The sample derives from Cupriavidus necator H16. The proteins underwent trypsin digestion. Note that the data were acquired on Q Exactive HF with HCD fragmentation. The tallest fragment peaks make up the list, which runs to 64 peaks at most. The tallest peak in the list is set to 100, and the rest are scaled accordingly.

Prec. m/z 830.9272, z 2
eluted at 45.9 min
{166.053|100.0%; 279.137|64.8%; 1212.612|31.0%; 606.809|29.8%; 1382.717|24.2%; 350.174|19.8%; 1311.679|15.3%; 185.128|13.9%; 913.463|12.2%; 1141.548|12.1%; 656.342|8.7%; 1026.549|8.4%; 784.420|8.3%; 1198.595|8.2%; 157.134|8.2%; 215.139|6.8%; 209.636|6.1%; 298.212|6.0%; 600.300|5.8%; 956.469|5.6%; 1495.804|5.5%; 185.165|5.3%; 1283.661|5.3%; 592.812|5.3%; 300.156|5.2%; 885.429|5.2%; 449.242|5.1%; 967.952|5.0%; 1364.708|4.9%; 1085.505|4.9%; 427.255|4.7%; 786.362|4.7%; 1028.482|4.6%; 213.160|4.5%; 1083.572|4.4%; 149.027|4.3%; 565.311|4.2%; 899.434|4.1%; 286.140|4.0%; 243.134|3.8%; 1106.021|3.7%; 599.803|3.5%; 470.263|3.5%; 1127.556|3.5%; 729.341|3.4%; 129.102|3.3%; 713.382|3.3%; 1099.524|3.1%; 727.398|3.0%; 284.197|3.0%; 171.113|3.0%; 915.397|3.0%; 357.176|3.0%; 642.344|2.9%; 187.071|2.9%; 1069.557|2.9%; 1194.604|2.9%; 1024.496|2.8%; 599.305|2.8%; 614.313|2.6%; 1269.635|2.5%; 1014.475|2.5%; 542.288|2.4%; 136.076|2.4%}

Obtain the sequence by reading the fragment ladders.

Precursor record: m/z 830.9272 | charge 2+ | neutral mass 1659.840 Da.

With water plus a proton (19.018) as the starting point, the y ladder from the C-terminus reads:
y1 166.053: +147.035 = M(+15.99)
y2 279.137: +113.084 = L/I
y3 350.174: +71.037 = A
y4 449.242: +99.068 = V
The whole peptide (MH+) lies 1211.61 above the last y ion, matching a gap that this step does not resolve

The b series is read from the N-terminus and starts from a proton (1.007):
b2 185.128: +184.121 = a gap (could be A + L/I, in either order)
b3 298.212: +113.084 = L/I
b4 427.255: +129.043 = E
b6 599.305: +172.050 = a gap (could be D + G, in either order)
b7 727.398: +128.093 = K
b8 784.420: +57.022 = G
b9 913.463: +129.043 = E
b10 1026.549: +113.086 = L/I
b11 1083.572: +57.023 = G
b12 1212.612: +129.040 = E
b13 1311.679: +99.067 = V
b14 1382.717: +71.038 = A
b15 1495.804: +113.087 = L/I
Between the last b ion and the whole peptide (MH+ - H2O): 147.03 = M(+15.99)

So far the sequence reads (184.121 Da)LE(172.050 Da)KGELGEVALM(ox), with masses in place of the unread parts. Leu and Ile weigh the same, so both are written L.

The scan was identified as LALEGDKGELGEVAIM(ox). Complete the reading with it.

LA accounts for the 184.121 gap (calc. 184.121).
GD accounts for the 172.050 gap (calc. 172.048).
Peptide mass: 1659.839 Da (calculated).

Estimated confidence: 0.99
Ions assigned: a2 (157.13) | y1 (166.05) | internal LG (171.11) | b2 (185.13) | internal EG (187.07) | y2-CH4SO (215.14) | internal LE (243.13) | y2 (279.14) | internal VAI (284.20) | internal GEV (286.14) | b3 (298.21) | internal LEG (300.16) | y3 (350.17) | internal GELG (357.18) | b4 (427.26) | y4 (449.24) | b11^2+ (542.29) | b6 (599.31) | b12^2+ (606.81) | b13^2+ (656.34) | b7 (727.40) | b8 (784.42) | b9 (913.46) | b10 (1026.55) | b11 (1083.57) | b12-H2O (1194.60) | b12 (1212.61) | b13 (1311.68) | b14-H2O (1364.71) | b14 (1382.72) | b15 (1495.80)